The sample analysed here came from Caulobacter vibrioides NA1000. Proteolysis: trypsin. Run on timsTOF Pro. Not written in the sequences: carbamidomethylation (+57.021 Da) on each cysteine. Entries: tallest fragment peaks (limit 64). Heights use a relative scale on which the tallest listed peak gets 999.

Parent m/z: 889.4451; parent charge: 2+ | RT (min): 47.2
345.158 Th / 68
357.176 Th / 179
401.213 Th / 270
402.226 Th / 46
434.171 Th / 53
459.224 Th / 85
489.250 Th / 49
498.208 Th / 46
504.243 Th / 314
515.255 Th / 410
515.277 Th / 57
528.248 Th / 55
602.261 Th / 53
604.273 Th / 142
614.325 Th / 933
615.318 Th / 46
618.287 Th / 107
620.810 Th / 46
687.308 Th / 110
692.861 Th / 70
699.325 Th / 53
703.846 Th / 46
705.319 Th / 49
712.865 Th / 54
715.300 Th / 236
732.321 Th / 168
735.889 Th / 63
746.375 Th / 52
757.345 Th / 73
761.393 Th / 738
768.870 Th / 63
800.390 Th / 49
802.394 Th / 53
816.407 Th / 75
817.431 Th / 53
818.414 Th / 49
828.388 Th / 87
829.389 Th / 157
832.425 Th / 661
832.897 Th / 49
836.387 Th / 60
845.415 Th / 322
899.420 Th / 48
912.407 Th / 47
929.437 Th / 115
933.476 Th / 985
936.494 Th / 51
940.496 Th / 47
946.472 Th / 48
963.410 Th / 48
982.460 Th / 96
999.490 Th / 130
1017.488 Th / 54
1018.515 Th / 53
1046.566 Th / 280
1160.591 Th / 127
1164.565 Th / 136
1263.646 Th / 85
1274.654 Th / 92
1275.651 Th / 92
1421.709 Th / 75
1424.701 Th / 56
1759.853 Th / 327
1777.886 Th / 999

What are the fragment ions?
p 1777.886
y8 933.476
y5 614.325
y6 761.393
y7 832.425
y4 515.255
b8 845.415
b5 504.243
y9 1046.566
y3 401.213
b7-NH3 715.300
b4 357.176
b7 732.321
b11 1164.565
b10-H2O 999.490
y10 1160.591
b9-NH3 929.437
b6 618.287
y11 isotope 1275.651
y11 1274.654
b8-NH3 828.388
b12 1263.646
y12 1421.709
y14-H2O++ 816.407
y13++ 768.870
y9-NH3++ 515.277
b10 1017.488
b9 946.472

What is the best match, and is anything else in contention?
GAIDFNNLTAFVNEPR - 99%

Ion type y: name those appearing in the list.
y3, y4, y5, y6, y7, y8, y9, y10, y11, y12 and y13.

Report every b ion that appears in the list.
b4, b5, b6, b7, b8, b9, b10, b11 and b12.

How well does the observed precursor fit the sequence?
Calculation gives m/z 889.4470, hence an error of -2.2 ppm.